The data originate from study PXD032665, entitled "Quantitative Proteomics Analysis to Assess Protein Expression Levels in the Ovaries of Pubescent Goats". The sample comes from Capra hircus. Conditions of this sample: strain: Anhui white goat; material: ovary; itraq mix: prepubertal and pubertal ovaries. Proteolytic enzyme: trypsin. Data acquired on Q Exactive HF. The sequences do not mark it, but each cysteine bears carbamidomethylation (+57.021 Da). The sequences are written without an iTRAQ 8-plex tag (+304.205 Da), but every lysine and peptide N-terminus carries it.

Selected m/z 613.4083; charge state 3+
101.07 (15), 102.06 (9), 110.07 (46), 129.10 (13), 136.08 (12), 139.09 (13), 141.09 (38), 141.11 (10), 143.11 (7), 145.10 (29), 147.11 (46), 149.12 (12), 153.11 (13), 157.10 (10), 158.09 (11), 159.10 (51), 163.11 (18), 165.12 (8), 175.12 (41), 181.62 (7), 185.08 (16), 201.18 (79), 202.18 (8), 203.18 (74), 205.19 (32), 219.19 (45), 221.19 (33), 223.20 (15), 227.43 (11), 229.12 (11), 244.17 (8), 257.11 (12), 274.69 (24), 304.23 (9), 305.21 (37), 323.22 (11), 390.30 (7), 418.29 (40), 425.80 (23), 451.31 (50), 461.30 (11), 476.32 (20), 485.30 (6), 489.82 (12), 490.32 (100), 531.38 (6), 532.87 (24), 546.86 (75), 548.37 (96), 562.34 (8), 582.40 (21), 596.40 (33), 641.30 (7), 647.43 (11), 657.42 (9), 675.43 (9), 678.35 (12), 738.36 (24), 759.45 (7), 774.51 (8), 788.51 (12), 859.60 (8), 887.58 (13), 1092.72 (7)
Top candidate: LKELVVPK (confidence 0.99)
Mods: only the fixed ones
Chemical formula: C65[13C]21H152N19[15N]3O20
Theoretical neutral mass: 1837.2169 Da
Share of listed intensity explained: 36%
Bond coverage: 7 of 7
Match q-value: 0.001
Protein's organism: Capra hircus
Neutral mass: 1837.203 Da
Residues whose order the peaks leave open: none
What each peak is:
101.07 15 none
102.06 9 immonium E
110.07 46 none
129.10 13 none
136.08 12 none
139.09 13 none
141.09 38 none
141.11 10 none
143.11 7 none
145.10 29 none
147.11 46 none
149.12 12 none
153.11 13 none
157.10 10 none
158.09 11 none
159.10 51 none
163.11 18 none
165.12 8 none
175.12 41 none
181.62 7 none
185.08 16 none
201.18 79 none
202.18 8 none
203.18 74 none
205.19 32 none
219.19 45 none
221.19 33 none
223.20 15 none
227.43 11 none
229.12 11 none
244.17 8 none
257.11 12 none
274.69 24 y2++
304.23 9 none
305.21 37 whole tag
323.22 11 none
390.30 7 a1
418.29 40 b1
425.80 23 b2++
451.31 50 y1
461.30 11 none
476.32 20 none
485.30 6 none
489.82 12 none
490.32 100 b3++
531.38 6 none
532.87 24 none
546.86 75 b4++
548.37 96 y2
562.34 8 none
582.40 21 none
596.40 33 b5++
641.30 7 none
647.43 11 y3
657.42 9 internal-KEL-H2O
675.43 9 internal-KEL
678.35 12 none
738.36 24 none
759.45 7 none
774.51 8 none
788.51 12 none
859.60 8 y5
887.58 13 none
1092.72 7 b4